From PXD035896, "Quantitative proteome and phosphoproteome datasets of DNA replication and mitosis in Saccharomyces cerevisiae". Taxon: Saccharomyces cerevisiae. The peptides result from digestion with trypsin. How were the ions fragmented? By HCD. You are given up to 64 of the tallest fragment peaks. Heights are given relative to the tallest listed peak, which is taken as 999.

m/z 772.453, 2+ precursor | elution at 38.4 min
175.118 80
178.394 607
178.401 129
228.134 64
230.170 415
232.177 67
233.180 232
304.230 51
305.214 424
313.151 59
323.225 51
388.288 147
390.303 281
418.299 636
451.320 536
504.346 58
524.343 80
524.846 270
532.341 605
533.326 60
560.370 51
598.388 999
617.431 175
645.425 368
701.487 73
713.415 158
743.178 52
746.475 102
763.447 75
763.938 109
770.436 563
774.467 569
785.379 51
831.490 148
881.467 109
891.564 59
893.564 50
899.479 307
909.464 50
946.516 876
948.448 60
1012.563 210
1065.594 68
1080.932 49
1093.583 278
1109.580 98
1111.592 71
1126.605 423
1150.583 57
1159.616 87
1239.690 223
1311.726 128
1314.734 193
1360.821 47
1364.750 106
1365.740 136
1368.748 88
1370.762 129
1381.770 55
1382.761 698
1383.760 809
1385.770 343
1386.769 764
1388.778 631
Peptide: [TMTpro]-LNLEGDFK[TMTpro]
Chance of being right: 0.99
Modifications: a TMTpro tag on the N-terminus and a TMTpro tag on K8
Explained intensity: 53%
Organism: Saccharomyces cerevisiae
Observed mass: 1542.891 Da
Order not fixed by the main ion series: none
Peak labels:
175.118 80 unassigned
178.394 607 unassigned
178.401 129 unassigned
228.134 64 int. NL
230.170 415 unassigned
232.177 67 unassigned
233.180 232 unassigned
304.230 51 unassigned
305.214 424 intact tag
313.151 59 unassigned
323.225 51 unassigned
388.288 147 unassigned
390.303 281 a1
418.299 636 b1
451.320 536 y1
504.346 58 a2
524.343 80 unassigned
524.846 270 unassigned
532.341 605 b2
533.326 60 unassigned
560.370 51 unassigned
598.388 999 y2
617.431 175 a3
645.425 368 b3
701.487 73 unassigned
713.415 158 y3
743.178 52 unassigned
746.475 102 a4
763.447 75 p-H2O 2+
763.938 109 p-NH3 2+
770.436 563 y4
774.467 569 b4
785.379 51 unassigned
831.490 148 b5
881.467 109 y5-H2O
891.564 59 unassigned
893.564 50 unassigned
899.479 307 y5
909.464 50 unassigned
946.516 876 b6
948.448 60 unassigned
1012.563 210 y6
1065.594 68 a7
1080.932 49 unassigned
1093.583 278 b7
1109.580 98 y7-NH3
1111.592 71 unassigned
1126.605 423 y7
1150.583 57 unassigned
1159.616 87 unassigned
1239.690 223 unassigned
1311.726 128 unassigned
1314.734 193 unassigned
1360.821 47 unassigned
1364.750 106 unassigned
1365.740 136 unassigned
1368.748 88 unassigned
1370.762 129 unassigned
1381.770 55 unassigned
1382.761 698 unassigned
1383.760 809 unassigned
1385.770 343 unassigned
1386.769 764 unassigned
1388.778 631 unassigned